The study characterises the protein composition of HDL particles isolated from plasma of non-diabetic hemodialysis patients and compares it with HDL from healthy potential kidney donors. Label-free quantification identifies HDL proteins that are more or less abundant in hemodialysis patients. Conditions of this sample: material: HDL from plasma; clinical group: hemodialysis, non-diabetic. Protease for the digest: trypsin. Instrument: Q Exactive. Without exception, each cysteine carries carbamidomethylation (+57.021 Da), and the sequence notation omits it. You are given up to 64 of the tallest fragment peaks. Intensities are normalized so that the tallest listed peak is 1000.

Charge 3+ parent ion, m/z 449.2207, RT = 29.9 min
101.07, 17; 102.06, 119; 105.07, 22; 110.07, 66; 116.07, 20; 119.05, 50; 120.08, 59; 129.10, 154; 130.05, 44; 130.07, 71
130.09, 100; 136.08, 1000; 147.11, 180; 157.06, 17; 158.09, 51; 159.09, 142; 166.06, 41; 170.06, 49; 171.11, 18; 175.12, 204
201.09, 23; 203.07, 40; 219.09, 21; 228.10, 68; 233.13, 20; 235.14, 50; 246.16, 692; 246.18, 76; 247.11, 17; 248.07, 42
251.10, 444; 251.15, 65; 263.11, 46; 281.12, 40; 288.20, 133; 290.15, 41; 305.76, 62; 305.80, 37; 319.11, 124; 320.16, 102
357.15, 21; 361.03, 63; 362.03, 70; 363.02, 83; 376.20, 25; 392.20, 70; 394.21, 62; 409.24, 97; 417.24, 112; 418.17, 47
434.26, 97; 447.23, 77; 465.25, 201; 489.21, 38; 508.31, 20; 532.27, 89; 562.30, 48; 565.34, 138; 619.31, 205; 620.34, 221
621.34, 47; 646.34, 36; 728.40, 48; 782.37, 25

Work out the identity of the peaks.
147.11 y1 | 246.18 y2 | 409.24 y3 | 508.31 y4 | 565.34 y5 | 728.40 y6 | 248.07 b2 | 319.11 b3 | 418.17 b4 | 489.21 b5 | 129.10 y1-18 | 130.09 y1-17 | 320.16 int YGV | 102.06 immonium E | 136.08 immonium Y

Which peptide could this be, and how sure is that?
SCAVAEYGVYVK
Reliability: 0.99

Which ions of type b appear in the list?
b2, b3, b4 and b5.

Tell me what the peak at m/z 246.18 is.
The signal at m/z 246.18 is annotated y2: the last 2 residues (VK), charge 1+.